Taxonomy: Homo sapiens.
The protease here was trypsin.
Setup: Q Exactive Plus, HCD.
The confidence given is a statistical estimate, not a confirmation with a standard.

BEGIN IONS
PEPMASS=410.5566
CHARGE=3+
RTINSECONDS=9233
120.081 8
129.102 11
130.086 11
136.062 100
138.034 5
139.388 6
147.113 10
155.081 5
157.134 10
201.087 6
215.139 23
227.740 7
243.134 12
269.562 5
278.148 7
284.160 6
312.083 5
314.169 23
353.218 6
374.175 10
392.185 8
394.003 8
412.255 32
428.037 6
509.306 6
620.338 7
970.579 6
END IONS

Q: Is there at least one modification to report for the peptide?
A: Yes, phosphorylation on T6.

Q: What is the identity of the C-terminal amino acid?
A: K, lysine.

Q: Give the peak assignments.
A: 147.113 y1, 412.255 y4, 509.306 y5, 243.134 b2, 314.169 b3, 129.102 y1-H2O, 130.086 y1-NH3, 353.218 y7-H3PO4++, 215.139 a2

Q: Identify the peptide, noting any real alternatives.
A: {"LEAIIT(+79.97)PPPAK": "99%"}

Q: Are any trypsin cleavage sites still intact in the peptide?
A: No site was missed.

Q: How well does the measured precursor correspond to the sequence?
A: The expected m/z is 410.5562, making the error +0.9 ppm.